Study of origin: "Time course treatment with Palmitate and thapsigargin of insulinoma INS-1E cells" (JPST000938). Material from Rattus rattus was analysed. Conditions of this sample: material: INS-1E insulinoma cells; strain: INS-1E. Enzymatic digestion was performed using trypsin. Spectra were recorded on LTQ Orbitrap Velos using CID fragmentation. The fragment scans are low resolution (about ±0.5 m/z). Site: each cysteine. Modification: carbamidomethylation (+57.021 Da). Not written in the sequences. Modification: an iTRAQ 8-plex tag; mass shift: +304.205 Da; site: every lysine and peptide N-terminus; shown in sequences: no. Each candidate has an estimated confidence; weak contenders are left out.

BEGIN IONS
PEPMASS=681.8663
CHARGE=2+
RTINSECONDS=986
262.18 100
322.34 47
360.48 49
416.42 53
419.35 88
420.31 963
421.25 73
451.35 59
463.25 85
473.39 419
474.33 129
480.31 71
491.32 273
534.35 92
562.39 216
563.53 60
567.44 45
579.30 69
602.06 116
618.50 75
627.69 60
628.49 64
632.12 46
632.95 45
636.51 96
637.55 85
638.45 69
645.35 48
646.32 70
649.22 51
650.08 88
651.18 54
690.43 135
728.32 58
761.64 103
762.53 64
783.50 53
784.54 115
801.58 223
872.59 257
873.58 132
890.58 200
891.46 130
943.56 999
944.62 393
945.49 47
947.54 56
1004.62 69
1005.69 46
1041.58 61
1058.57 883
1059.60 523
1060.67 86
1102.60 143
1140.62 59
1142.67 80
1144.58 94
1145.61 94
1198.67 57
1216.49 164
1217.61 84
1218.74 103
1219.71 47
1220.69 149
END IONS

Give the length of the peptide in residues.
Residue count: 11.

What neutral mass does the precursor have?
1361.718 Da, where the mass equals 2 times (m/z − 1.00728).

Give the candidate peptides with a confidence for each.
DAAQAEGGLAR
Confidence: 99%

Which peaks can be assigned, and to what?
y10+ at 943.56, b1+ at 420.31, y5+ at 473.39, y10+ iso1 at 944.62, b2+ at 491.32, y9+ at 872.59, y8+ at 801.58, b3+ at 562.39, b6+ at 890.58, b4+ at 690.43, y9+ iso1 at 873.58, b6+ iso1 at 891.46, y5+ iso1 at 474.33, y8-NH3+ at 784.54, a3+ at 534.35, a2+ at 463.25, b1+ iso1 at 421.25, b8+ at 1004.62, b3+ iso1 at 563.53, b7+ at 947.54, y4+ at 416.42, y8-H2O+ at 783.50, b8+ iso1 at 1005.69

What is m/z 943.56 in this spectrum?
Assignment for m/z 943.56: y10+, i.e. the last 10 residues (AAQAEGGLAR), charge 1+.

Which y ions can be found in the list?
y4, y5, y8, y9 and y10.

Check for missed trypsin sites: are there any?
The peptide contains none.